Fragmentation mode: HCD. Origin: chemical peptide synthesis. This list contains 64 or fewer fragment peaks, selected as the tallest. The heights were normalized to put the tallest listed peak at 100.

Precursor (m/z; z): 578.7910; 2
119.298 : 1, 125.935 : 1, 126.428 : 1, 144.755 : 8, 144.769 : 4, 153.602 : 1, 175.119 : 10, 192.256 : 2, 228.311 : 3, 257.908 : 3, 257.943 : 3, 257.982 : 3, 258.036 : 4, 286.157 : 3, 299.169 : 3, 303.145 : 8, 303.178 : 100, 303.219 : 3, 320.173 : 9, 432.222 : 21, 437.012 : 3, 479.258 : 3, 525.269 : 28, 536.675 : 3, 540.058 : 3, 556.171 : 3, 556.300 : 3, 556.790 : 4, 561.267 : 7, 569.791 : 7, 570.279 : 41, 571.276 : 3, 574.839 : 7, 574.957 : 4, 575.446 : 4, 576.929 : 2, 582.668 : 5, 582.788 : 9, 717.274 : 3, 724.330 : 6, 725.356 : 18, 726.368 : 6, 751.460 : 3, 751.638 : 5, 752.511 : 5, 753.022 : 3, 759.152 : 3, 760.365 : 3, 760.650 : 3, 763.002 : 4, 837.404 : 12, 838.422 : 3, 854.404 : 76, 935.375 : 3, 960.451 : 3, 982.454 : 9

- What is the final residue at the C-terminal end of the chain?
  R (arginine).

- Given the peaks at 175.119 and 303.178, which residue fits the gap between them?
  Gap 128.059: glutamine (Q), residue mass 128.059.

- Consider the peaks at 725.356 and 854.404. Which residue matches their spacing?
  The match is glutamate (E): gap 129.048, residue mass 129.043.

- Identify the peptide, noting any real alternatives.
  YRIYEEQR 99%

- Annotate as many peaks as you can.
  y2 303.178 | b6 854.404 | p-NH3++ 570.279 | y3 432.222 | b5 725.356 | y6 837.404 | y1 175.119 | b7 982.454 | b2 320.173 | b2-NH3 303.145 | y4 561.267 | p-H2O++ 569.791 | y5 724.330

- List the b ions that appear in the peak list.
  b2, b5, b6 and b7.

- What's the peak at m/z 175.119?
  The m/z 175.119 peak is y1, meaning the last residue (R), charge 1+.